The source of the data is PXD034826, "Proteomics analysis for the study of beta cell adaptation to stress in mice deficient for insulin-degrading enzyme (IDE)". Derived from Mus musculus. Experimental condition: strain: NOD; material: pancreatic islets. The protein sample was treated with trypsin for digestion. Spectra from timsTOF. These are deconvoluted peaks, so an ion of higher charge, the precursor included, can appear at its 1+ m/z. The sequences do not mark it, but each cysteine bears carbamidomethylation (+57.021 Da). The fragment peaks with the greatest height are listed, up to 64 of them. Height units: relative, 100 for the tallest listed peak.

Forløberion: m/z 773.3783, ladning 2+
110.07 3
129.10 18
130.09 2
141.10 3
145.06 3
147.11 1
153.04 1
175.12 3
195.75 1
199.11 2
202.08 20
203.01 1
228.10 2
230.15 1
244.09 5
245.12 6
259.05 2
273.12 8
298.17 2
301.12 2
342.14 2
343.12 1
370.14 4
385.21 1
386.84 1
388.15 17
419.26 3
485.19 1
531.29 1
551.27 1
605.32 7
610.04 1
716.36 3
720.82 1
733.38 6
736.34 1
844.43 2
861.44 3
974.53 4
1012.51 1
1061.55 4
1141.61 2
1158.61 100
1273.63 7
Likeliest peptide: SGGADPSLQQGEGSKK
Est. probability: 0.99
Other candidates: n/a
Precursor mass error: -0.7 ppm
Bond coverage: 11 of 15
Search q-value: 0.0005
Stretches of unproven order: S1-G2, G11-E12, G13-K15
Peak assignments: 147.11 is y1+; 419.26 is y4+; 605.32 is y6+; 733.38 is y7+; 861.44 is y8+; 974.53 is y9+; 1061.55 is y10+; 1158.61 is y11+; 1273.63 is y12+; 145.06 is b2+; 202.08 is b3+; 273.12 is b4+; 388.15 is b5+; 129.10 is y1-H2O+; 130.09 is y1-NH3+; 716.36 is y7-NH3+; 370.14 is b5-H2O+; 245.12 is a4+; 244.09 is int(GAD); 301.12 is int(GGAD)